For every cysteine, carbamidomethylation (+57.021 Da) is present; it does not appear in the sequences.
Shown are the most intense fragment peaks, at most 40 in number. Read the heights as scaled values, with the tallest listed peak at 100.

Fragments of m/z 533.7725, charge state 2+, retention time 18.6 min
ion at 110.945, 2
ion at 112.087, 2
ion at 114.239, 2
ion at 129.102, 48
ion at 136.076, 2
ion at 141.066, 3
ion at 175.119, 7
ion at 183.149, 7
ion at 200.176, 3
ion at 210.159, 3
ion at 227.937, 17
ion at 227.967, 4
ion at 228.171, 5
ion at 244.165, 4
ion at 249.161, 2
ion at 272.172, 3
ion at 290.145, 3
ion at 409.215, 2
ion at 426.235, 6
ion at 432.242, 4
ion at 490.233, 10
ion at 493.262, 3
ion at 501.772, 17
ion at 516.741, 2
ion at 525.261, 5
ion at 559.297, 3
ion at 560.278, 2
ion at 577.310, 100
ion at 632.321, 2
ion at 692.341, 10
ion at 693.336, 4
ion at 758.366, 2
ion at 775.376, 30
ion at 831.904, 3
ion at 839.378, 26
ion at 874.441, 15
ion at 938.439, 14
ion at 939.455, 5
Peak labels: 175.119 -> y1 +R | 409.215 -> y3 +FS | 577.310 -> y5 +PA | 692.341 -> y6 +D | 839.378 -> y7 +M[Oxidation] | 938.439 -> y8 +V | 228.171 -> b2 +KV | 490.233 -> b4 +M[Oxidation]D | 559.297 -> y5-H2O | 560.278 -> y5-NH3 | 775.376 -> y7-CH4SO | 874.441 -> y8-CH4SO | 210.159 -> b2-H2O | 426.235 -> b4-CH4SO | 200.176 -> a2 | 501.772 -> prec-CH4SO(2+) | 525.261 -> prec-NH3(2+) | 112.087 -> imm. R-NH3
Putative IDs:
#1 KVM[Oxidation]DPAFSR [0.99]
Modifications: oxidation on M3; Molecular formula: C46H75N13O14S; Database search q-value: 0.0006; Order taken from the database: P5-A6, F7-S8

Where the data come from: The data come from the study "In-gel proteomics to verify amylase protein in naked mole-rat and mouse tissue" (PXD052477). Species listed for the study: Mus musculus and Heterocephalus glaber. The sample: extract: in-gel tryptic digest. The enzyme used for digestion was trypsin. The spectra come from Orbitrap Exploris 480, and fragmentation was by HCD.